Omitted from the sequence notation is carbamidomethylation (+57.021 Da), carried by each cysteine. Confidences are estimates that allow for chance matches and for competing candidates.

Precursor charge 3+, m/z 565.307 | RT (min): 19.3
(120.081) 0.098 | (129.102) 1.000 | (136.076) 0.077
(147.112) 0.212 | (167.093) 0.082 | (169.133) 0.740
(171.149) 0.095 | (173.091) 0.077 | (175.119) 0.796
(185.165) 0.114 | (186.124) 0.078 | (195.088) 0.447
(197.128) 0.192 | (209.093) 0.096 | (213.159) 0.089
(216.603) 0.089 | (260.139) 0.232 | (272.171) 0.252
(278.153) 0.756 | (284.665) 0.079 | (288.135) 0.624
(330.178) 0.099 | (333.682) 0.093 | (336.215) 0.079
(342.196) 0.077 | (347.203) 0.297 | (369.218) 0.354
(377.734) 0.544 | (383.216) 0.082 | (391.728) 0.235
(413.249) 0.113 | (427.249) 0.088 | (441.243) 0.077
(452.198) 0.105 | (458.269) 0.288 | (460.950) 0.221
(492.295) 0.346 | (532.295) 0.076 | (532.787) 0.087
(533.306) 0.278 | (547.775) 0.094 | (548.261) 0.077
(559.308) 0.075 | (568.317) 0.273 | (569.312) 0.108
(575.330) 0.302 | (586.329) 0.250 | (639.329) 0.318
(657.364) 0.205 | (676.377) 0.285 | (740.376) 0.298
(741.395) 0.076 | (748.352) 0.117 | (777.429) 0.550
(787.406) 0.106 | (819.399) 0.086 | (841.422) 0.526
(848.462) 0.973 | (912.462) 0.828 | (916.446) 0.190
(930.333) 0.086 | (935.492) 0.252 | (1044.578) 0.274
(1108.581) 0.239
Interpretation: KGSGKQPVATTM[Oxidation]AFVR 0.99
Molecular formula: C73H124N22O22S
Explained intensity: 47%
Bonds covered: 11 of 15
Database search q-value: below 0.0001
From protein: Pyruvate dehydrogenase E1 component (aceE, Q0RFQ0)
Residues: 507-522
Neutral mass: 1692.899 Da
Peak annotations: 120.081: imm(F) | 175.119: y(1) | 186.124: b(2) | 284.665: b(6)-H2O++ | 330.178: b(4) | 333.682: b(7)-NH3++ | 342.196: b(7)++ | 383.216: b(8)-NH3++ | 391.728: b(8)++ | 427.249: b(9)++ | 441.243: b(5)-NH3 | 458.269: b(5) | 492.295: y(4) | 559.308: precursor-H2O+++ | 568.317: b(6)-H2O | 569.312: b(6)-NH3 | 575.330: y(5)-CH4SO | 586.329: b(6) | 639.329: y(5) | 676.377: y(6)-CH4SO | 740.376: y(6) | 777.429: y(7)-CH4SO | 841.422: y(7) | 848.462: y(8)-CH4SO | 912.462: y(8) | 1044.578: y(10)-CH4SO | 1108.581: y(10)

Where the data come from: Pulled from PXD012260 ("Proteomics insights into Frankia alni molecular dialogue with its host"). Species: Frankia alni ACN14a. Conditions of this sample: strain: ACN14a. Protease: trypsin. Measured on Q Exactive.